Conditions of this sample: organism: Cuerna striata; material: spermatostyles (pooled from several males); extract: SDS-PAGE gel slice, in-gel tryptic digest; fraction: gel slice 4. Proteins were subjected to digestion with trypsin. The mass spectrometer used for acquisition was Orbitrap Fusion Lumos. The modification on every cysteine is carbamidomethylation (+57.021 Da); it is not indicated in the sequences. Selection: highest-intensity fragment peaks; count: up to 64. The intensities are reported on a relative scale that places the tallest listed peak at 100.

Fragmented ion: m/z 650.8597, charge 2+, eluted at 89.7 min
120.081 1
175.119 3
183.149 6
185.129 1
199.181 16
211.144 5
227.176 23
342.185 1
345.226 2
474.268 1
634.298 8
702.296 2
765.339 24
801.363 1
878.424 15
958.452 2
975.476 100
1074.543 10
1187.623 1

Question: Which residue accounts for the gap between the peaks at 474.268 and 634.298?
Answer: A difference of 160.030 is observed; it matches cysteine (C) with carbamidomethylation, residue mass 160.031.

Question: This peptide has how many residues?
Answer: 11 residues in total.

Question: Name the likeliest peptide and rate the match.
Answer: LLVPLMCEAVR
Confidence in the match: confident
Other candidates: none in contention

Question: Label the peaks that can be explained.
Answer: y1+ (175.119), int PL-CO (183.149), a2+ (199.181), int PL (211.144), b2+ (227.176), int PLM (342.185), y3+ (345.226), y4+ (474.268), y5+ (634.298), int PLMCEA (702.296), y6+ (765.339), y7+ (878.424), y8-NH3+ (958.452), y8+ (975.476), y9+ (1074.543), y10+ (1187.623)

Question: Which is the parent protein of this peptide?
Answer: 3-hydroxyacyl-CoA dehydrogenase (g.25892, A0A1B6FJH3, Cuerna arida), residues 217 to 227; number of other genes with the same peptide: 1.

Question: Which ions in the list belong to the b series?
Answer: b2.

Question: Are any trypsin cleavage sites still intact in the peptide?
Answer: None.

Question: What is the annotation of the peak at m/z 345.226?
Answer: The ion at m/z 345.226 is y3+, corresponding to the last 3 residues (AVR), charge 1+.